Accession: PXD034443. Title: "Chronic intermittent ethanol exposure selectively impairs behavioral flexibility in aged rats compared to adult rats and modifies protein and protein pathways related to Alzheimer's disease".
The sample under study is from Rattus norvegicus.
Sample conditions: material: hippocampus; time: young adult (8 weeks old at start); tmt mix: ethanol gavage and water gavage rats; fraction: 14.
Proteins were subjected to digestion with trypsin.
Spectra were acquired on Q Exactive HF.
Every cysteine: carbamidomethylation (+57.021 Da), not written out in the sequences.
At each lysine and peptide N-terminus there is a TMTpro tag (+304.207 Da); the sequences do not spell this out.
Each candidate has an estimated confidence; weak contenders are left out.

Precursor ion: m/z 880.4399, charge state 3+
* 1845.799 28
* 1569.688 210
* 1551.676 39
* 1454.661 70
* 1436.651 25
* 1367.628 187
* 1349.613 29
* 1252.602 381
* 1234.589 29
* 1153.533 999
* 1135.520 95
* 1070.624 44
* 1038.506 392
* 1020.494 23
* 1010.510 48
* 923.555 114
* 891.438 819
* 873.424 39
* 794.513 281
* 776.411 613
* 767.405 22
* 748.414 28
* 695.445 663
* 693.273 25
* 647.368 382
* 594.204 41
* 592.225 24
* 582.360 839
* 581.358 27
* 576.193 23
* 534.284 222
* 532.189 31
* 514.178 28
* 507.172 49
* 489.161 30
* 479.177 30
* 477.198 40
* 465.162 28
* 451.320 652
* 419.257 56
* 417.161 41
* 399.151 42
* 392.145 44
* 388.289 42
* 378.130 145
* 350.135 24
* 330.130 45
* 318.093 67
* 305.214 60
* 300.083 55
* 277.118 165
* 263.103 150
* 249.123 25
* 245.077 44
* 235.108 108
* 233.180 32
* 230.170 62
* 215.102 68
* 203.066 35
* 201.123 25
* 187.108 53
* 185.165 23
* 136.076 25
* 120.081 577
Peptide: NDLEDFDVDSDFEVLMK, probability 0.99
Mods: only the fixed ones
Elemental formula: C104[13C]14H181N21[15N]4O40S
Theoretical neutral mass: 2638.2969 Da
Precursor mass error: +0.4 ppm
Explained intensity: 95%
Cleavages seen: 16 of 16
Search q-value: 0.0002
Source protein: Ryanodine receptor 2 (Ryr2, B0LPN4)
Neutral mass: 2638.298 Da
Residues the ladder does not order: none
Ion assignments: Imm-F = 120.081; DV-CO internal = 187.108; DS internal = 203.066; DV internal = 215.102; DF-CO internal = 235.108; ED internal = 245.077; FE-CO internal = 249.123; DF internal = 263.103; FE internal = 277.118; DSD-H2O internal = 300.083; cleaved tag = 305.214; DSD internal = 318.093; DVD internal = 330.130; SDF internal = 350.135; DFD internal = 378.130; EDF internal = 392.145; DVDS internal = 417.161; b1 = 419.257; y1 = 451.320; DSDF internal = 465.162; DFDV internal = 477.198; SDFE internal = 479.177; EDFD internal = 507.172; b2 = 534.284; y2 = 582.360; b3 = 647.368; y3 = 695.445; a4 = 748.414; b4 = 776.411; y4 = 794.513; b5-H2O = 873.424; b5 = 891.438; y5 = 923.555; a6 = 1010.510; b6-H2O = 1020.494; b6 = 1038.506; y6 = 1070.624; b7-H2O = 1135.520; b7 = 1153.533; b8-H2O = 1234.589; b8 = 1252.602; b9-H2O = 1349.613; b9 = 1367.628; b10-H2O = 1436.651; b10 = 1454.661; b11-H2O = 1551.676; b11 = 1569.688; b13 = 1845.799